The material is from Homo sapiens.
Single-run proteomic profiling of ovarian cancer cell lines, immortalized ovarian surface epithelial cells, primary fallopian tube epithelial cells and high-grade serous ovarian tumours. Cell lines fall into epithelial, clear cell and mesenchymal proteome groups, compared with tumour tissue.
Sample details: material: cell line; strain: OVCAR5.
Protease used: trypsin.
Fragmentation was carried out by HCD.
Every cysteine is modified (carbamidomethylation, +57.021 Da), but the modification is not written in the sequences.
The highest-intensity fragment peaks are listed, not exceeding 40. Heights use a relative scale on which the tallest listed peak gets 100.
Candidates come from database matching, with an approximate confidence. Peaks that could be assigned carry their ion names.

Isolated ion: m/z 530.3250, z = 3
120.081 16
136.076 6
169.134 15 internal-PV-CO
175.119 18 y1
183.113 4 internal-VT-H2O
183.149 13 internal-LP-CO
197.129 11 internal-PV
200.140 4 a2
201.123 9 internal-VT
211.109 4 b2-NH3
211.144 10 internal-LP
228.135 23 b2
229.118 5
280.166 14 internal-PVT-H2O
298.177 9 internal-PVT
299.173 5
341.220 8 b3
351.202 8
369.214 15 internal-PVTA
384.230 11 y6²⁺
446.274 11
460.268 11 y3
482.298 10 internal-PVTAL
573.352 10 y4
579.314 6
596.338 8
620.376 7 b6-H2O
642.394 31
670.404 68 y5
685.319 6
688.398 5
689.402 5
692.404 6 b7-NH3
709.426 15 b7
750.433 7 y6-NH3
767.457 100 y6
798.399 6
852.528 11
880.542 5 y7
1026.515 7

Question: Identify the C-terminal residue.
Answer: R (arginine).

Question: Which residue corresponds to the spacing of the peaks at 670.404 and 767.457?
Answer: Between the peaks lies a gap of 97.053, matching proline (P), for which the residue mass is 97.053.

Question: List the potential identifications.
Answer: INLPVTALPPLWVR, near certain, 99%

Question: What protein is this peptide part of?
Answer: Protein zwilch homolog (ZWILCH, Q9H900), residues 126 to 139.